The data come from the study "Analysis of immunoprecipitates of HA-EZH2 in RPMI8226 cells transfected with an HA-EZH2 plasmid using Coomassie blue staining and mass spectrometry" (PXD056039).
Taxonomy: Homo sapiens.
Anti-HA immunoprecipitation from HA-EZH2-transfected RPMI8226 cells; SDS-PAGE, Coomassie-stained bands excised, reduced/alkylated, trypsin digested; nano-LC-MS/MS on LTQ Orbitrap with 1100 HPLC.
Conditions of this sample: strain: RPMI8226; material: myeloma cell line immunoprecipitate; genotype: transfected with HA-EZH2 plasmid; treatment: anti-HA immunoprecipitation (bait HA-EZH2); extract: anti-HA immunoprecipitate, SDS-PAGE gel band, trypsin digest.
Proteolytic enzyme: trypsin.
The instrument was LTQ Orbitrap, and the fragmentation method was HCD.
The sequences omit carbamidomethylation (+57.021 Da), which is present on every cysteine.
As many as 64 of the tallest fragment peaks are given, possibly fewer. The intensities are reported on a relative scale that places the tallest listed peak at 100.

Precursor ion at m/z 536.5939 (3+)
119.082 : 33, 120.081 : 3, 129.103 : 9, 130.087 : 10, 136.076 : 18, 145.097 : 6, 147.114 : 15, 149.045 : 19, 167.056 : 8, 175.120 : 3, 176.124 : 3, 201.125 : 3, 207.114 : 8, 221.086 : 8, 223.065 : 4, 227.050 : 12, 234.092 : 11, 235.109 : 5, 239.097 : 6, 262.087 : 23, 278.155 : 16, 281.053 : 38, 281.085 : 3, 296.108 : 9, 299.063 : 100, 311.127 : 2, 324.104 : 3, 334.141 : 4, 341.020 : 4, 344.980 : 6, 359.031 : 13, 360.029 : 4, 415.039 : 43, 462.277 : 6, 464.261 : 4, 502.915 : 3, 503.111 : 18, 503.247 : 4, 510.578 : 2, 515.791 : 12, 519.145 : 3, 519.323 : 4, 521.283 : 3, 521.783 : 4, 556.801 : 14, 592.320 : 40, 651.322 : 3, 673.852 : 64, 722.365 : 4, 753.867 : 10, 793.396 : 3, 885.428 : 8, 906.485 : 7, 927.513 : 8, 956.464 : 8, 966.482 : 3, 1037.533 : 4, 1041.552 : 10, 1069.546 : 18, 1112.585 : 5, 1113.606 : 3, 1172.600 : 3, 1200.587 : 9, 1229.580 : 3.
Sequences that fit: {"TCYAANPRPDALMK": "99%"}
Molecular formula: C68H110N20O21S2 | Calculated mass: 1606.7596 Da | Precursor error: +0.2 ppm | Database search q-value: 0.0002 | Observed mass: 1606.760 Da | Order not shown by the fragments: P7-D10, A11-L12
Peak labels:
ion	m/z
y1	147.114
y2	278.155
y4	462.277
y8	927.513
y8++	464.261
y9	1041.552
y9++	521.283
y10	1112.585
y10++	556.801
y11++	592.320
y12++	673.852
y13++	753.867
y13+++	502.915
b2	262.087
y1-H2O	129.103
y1-NH3	130.087
a2	234.092
imm. Y	136.076
y13+++ M+1	503.247
y9++ M+1	521.783